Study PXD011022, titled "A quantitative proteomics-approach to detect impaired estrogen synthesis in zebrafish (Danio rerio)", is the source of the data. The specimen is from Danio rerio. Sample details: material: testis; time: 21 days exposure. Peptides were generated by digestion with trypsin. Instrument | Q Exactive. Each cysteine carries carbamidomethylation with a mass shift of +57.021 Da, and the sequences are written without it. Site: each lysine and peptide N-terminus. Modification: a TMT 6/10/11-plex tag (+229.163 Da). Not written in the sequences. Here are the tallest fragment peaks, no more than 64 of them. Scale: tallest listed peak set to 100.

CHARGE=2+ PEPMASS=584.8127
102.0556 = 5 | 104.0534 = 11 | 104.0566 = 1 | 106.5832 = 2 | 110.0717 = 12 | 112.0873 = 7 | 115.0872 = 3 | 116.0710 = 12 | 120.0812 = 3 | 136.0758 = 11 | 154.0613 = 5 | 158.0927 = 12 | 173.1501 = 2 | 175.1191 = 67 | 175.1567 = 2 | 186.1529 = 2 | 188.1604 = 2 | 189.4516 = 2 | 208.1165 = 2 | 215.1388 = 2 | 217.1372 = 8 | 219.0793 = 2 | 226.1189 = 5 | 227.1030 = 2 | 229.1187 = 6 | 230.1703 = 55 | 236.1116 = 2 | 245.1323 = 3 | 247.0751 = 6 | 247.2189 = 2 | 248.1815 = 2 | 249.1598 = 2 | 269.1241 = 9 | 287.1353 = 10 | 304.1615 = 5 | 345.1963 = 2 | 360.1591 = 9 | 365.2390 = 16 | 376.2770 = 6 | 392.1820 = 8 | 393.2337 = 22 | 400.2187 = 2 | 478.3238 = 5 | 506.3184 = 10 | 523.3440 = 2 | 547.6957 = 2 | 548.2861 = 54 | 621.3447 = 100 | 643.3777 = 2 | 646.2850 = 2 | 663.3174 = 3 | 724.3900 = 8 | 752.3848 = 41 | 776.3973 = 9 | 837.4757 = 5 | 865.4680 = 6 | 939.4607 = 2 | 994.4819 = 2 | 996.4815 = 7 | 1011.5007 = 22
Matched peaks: 175.1191 (y1 +R), 304.1615 (y2 +E), 548.2861 (y4 +MI), 663.3174 (y5 +D), 776.3973 (y6 +I), 393.2337 (b1 +Y), 506.3184 (b2 +I), 621.3447 (b3 +D), 752.3848 (b4 +M), 865.4680 (b5 +I), 158.0927 (y1-NH3), 287.1353 (y2-NH3), 400.2187 (y3-NH3), 646.2850 (y5-NH3), 365.2390 (a1), 478.3238 (a2), 724.3900 (a4), 837.4757 (a5), 217.1372 (int. MI-CO), 219.0793 (int. DM-CO), 229.1187 (int. ID), 245.1323 (int. MI), 247.0751 (int. DM), 360.1591 (int. IDM), 102.0556 (Imm-E), 104.0534 (Imm-M), 112.0873 (Imm-R-NH3), 136.0758 (Imm-Y), 230.1703 (cleaved tag)
Matches: {"YIDMIER": "99%"}
Chemical formula: C49[13C]4H86N11[15N]O15S
Mass error: -4.5 ppm
Bonds covered: 6 of 6
Protein: Serotransferrin (tfa, B8JL43)
Precursor neutral mass: 1167.611 Da
Residues whose order the peaks leave open: none